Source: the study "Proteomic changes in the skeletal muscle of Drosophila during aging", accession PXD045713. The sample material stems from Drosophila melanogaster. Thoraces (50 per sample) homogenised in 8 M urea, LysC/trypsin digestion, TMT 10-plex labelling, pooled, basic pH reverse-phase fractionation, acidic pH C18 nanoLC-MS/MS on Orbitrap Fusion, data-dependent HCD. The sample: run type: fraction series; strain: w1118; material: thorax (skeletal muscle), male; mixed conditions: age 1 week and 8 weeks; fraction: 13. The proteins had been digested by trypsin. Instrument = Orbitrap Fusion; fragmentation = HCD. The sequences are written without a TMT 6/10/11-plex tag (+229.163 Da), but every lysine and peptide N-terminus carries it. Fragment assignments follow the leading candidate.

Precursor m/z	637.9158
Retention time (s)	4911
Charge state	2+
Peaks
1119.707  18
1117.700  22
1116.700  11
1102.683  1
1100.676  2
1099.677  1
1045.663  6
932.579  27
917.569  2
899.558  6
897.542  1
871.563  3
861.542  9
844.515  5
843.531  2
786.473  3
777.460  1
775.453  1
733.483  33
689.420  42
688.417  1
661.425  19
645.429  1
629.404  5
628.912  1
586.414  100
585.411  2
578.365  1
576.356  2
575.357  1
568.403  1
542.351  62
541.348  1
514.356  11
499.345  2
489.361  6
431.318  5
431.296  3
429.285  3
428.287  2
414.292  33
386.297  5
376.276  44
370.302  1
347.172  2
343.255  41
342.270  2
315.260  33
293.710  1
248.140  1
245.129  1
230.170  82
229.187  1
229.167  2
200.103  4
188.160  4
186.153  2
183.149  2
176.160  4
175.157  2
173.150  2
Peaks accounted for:
* 586.41 = y3
* 230.17 = whole tag
* 542.35 = b3
* 376.28 = y1
* 689.42 = b4
* 343.26 = b1
* 315.26 = a1
* 733.48 = y4
* 414.29 = b2
* 932.58 = y6
* 661.43 = a4
* 514.36 = a3
* 861.54 = y5
* 899.56 = b6
* 489.36 = y2
* 844.52 = y5-NH3
* 629.40 = parent-NH3++
* 386.30 = a2
* 200.10 = internal-AQ
* 786.47 = b5
* 871.56 = a6
* 347.17 = internal-AQF
* 568.40 = y3-H2O
* 628.91 = parent-H2O++
* 245.13 = internal-FP
Match: IAQFPIK
Estimated confidence: 0.99
Formula: C56[13C]8H105N11[15N]2O13
Bond coverage: 6 of 6
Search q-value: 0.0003
Precursor neutral mass: 1273.817 Da
Residues whose order the peaks leave open: none